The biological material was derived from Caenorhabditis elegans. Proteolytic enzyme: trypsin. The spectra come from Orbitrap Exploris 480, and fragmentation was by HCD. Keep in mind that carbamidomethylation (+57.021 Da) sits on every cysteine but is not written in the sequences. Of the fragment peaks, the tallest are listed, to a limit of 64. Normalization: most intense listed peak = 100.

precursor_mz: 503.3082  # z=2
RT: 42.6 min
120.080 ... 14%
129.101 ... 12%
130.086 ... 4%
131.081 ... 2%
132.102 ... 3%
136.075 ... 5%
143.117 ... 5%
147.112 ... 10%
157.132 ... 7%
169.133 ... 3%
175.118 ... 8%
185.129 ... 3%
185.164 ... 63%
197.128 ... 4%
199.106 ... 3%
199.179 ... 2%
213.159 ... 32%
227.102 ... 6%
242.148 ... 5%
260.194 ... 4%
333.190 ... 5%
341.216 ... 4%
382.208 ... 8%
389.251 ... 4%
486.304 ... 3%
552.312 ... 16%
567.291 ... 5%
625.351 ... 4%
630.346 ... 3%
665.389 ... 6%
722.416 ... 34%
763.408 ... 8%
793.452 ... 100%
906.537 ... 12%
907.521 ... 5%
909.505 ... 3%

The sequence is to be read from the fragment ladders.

For the precursor at m/z 503.3082 in charge state 2+, the neutral mass is 1004.602 Da.

y ions in order from the C-terminus, measured from water plus a proton (19.018):
y1 175.118: +156.100 = R
y3 389.251: +214.133 = a gap consistent with L/I + T
y4 552.312: +163.061 = Y
y5 665.389: +113.077 = L/I
y6 722.416: +57.027 = G
y7 793.452: +71.036 = A
y8 906.537: +113.085 = L/I
Intact peptide (MH+) less the final y ion: 99.07 = V

Starting from a proton (1.007), the b series reads from the N-terminus:
b2 213.159: +212.152 = a gap consistent with L/I + V
b? 341.216: +128.057 = a gap consistent with Q, or A + G

Reading, N- to C-terminus: VLAGLY(214.133 Da)R (unresolved stretches are given as masses). L = Leu or Ile.

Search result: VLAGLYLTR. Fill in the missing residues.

- LT: calculated 214.132, observed 214.133
Whole peptide: calculated 1004.602 Da, measured 1004.602.

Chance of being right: 99%
Annotated peaks: {"imm. Y": 136.075, "int LA-CO": 157.132, "y1": 175.118, "int LA": 185.129, "a2": 185.164, "b2": 213.159, "int LAG": 242.148, "b4": 341.216, "y3": 389.251, "y4": 552.312, "y5": 665.389, "y6": 722.416, "y7": 793.452, "y8": 906.537}